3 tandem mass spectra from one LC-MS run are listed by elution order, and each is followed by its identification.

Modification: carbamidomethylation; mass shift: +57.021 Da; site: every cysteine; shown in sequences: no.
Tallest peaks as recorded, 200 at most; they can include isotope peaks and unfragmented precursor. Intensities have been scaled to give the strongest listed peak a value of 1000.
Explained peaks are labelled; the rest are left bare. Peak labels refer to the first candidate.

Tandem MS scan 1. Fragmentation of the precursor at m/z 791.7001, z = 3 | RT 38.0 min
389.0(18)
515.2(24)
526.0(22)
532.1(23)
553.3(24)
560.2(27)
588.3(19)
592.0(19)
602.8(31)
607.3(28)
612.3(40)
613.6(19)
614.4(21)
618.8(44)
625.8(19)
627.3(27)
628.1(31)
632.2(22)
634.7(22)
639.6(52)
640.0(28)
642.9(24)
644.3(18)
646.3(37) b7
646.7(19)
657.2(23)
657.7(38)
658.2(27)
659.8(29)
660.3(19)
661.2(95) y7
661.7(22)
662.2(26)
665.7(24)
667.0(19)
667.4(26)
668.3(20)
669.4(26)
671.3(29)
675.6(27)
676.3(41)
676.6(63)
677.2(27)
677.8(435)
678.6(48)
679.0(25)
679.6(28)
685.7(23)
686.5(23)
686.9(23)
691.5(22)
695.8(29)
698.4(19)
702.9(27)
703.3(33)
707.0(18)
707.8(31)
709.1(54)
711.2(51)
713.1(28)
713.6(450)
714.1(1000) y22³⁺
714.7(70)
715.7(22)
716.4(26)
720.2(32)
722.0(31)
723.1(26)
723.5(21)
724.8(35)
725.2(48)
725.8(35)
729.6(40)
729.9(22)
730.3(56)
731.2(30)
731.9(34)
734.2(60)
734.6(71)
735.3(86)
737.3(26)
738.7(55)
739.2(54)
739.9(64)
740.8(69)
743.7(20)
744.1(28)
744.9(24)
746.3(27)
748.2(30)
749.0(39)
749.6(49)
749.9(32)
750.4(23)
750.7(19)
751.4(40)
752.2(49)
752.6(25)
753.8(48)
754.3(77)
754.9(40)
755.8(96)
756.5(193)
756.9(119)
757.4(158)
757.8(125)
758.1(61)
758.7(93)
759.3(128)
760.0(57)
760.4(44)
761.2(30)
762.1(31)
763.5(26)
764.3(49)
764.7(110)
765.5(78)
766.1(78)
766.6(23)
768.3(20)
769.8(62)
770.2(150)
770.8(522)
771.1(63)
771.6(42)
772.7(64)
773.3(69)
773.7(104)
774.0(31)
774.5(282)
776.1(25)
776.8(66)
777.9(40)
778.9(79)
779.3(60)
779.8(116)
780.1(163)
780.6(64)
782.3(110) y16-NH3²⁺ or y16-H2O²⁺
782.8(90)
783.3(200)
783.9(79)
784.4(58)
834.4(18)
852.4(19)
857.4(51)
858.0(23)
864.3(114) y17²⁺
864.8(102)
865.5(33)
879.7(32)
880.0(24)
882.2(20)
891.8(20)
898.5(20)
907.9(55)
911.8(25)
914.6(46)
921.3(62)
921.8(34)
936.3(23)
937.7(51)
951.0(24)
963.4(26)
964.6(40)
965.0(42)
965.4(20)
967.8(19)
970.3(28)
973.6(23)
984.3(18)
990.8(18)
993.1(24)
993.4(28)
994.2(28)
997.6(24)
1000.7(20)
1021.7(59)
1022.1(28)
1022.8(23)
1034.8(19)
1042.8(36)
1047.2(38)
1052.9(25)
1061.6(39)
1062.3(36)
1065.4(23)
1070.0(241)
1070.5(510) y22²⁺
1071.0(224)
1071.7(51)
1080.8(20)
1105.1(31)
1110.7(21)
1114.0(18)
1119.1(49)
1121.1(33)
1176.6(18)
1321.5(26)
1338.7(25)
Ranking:
#1 M(+15.99)SPGGSIFTSAPNQSHPPGSASDK - 90%
Chemical formula: C99H153N29O37S | Precursor error: +3.4 ppm | Explained intensity: 16%

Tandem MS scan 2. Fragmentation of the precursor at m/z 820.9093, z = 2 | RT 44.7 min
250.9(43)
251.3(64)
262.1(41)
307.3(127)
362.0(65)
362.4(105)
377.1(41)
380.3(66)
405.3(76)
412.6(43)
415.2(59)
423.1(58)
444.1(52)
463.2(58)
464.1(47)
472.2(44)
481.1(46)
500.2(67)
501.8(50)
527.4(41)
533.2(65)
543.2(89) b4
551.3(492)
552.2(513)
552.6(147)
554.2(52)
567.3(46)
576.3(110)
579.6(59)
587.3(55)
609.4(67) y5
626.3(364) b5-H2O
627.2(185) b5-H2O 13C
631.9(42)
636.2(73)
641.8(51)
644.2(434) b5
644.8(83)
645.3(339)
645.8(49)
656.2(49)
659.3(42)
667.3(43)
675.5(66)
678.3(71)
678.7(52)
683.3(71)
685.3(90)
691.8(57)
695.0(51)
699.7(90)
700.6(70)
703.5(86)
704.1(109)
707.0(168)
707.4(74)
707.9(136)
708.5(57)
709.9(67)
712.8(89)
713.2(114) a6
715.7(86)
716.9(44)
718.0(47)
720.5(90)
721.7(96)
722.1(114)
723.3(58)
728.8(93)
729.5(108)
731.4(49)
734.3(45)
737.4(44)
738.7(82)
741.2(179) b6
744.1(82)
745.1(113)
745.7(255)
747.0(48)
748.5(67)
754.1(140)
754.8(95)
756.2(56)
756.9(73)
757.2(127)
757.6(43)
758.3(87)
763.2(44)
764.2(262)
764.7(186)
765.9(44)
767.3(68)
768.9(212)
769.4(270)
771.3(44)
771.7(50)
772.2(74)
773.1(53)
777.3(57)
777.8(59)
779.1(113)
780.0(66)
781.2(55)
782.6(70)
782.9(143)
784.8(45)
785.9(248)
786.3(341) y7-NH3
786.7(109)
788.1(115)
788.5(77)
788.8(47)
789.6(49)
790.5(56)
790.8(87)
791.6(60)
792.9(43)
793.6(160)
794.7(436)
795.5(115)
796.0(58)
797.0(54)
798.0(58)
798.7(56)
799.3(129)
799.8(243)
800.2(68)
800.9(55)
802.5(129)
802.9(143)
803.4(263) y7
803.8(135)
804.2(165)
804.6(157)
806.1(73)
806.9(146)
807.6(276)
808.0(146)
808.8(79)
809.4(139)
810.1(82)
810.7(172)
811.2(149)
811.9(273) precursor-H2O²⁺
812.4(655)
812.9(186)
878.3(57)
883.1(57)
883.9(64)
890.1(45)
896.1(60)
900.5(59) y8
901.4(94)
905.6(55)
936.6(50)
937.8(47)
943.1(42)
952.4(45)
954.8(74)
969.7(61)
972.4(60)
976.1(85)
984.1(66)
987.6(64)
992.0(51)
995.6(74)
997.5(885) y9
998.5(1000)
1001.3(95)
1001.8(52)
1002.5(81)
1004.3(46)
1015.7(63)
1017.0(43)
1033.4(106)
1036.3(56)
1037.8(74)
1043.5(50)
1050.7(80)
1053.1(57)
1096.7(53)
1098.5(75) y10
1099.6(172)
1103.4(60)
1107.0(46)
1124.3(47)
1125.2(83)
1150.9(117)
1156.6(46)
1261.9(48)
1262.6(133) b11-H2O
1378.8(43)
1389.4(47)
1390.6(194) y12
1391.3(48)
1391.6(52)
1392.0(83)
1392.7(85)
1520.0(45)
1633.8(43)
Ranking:
#1 HLEYTPPPPFTGER - 90%
Chemical formula: C76H109N19O22 | Precursor error: +2.8 ppm | Explained intensity: 17%

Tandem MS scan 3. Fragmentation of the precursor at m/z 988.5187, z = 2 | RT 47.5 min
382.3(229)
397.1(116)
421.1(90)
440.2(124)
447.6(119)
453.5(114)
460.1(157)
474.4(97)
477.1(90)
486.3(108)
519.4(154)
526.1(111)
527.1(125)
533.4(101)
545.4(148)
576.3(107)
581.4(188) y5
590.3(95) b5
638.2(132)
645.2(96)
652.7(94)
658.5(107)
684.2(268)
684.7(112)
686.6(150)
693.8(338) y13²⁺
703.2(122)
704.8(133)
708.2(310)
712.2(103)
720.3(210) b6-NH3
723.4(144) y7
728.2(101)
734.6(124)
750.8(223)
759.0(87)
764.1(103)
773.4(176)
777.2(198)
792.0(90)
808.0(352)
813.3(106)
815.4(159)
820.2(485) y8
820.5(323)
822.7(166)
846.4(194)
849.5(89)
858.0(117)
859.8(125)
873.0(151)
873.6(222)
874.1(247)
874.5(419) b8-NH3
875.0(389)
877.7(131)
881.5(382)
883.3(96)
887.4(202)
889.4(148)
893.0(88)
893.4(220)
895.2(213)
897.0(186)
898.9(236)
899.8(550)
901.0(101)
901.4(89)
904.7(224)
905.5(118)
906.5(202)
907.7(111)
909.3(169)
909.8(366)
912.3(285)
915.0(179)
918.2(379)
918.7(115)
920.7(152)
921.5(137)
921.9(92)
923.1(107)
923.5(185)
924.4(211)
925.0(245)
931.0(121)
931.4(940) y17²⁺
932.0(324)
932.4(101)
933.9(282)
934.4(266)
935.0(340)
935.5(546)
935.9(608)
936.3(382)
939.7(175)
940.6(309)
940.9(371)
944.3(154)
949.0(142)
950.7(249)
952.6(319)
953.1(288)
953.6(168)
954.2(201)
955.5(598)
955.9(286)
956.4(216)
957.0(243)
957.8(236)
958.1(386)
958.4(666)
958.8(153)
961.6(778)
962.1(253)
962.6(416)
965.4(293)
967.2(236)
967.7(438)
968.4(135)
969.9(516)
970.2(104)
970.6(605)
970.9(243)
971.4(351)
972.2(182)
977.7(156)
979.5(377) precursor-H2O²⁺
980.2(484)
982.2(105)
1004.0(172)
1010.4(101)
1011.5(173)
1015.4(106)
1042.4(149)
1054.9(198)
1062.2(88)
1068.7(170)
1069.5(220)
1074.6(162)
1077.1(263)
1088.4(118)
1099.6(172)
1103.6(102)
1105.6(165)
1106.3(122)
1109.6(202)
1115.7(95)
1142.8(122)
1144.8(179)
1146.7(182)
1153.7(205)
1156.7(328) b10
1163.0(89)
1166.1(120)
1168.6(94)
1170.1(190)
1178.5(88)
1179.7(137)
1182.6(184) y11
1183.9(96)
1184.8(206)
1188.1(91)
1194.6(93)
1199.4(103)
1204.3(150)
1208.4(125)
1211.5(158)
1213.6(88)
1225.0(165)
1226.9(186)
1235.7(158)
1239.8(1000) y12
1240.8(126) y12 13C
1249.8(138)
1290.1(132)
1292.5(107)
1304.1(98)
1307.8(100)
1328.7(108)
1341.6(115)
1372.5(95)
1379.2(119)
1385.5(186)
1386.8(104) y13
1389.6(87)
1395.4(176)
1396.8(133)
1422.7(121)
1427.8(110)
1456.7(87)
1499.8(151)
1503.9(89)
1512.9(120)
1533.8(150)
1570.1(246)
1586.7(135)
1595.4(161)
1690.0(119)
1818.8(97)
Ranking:
#1 NFTLNFGPQHPAAHGVLR - 90%
Chemical formula: C90H134N28O23 | Precursor error: +2.6 ppm | Explained intensity: 12%

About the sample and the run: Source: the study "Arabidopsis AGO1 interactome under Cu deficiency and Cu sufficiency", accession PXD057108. The sample under study is from Arabidopsis thaliana. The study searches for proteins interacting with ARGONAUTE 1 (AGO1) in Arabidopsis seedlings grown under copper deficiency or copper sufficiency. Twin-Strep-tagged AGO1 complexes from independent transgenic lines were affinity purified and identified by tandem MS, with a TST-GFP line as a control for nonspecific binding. Seedlings grown 12 days on Cu-sufficient or Cu-deficient plates; TST-AGO1 complexes purified on Strep-Tactin XT; short SDS-PAGE, in-gel trypsin digestion, C18 desalting; nanoLC C18 60 min gradient, Orbitrap Fusion positive DDA Top50 with CID ion-trap MS/MS. Sample conditions: strain: Col-0; material: seedlings; time: 12 days growth; extract: Strep-Tactin affinity purification of TST-AGO1 complexes. Digest: trypsin. Note that the data were acquired on Orbitrap Fusion with CID fragmentation. Fragment masses are of low resolution, good to about 0.5 m/z.